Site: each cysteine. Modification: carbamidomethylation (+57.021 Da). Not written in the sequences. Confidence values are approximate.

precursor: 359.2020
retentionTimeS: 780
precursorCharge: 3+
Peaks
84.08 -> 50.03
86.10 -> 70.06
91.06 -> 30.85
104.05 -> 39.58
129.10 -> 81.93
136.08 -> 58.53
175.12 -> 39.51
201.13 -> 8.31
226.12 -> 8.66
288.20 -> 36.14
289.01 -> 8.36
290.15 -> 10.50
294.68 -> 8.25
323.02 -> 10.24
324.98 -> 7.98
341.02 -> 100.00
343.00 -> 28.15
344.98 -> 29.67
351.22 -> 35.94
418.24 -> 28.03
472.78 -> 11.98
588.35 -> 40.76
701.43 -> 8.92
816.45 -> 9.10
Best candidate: MKDIGIKDR [99%]
Mods: none
Chemical formula: C45H82N14O14S
Intensity explained: 45%
Bonds covered: 6 of 8
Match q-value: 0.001
Order taken from the database: K2-D3, G5-I6
Marked peaks: 86.10 = imm. L/I, 84.08 = imm. K-NH3, 588.35 = y5, 104.05 = imm. M, 175.12 = y1, 351.22 = y6++, 418.24 = y3, 472.78 = y8++, 290.15 = y2, 701.43 = y6, 294.68 = y5++

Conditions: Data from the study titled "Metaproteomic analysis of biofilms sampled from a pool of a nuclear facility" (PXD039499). Sample conditions: organism: biofilm bacterial community (Sphingomonas, Caulobacter, Acidovorax); material: biofilm scraped from pool wall; setting: storage pool for radioactive materials in a nuclear facility. The protease used was trypsin. The mass spectrometer was Q Exactive HF.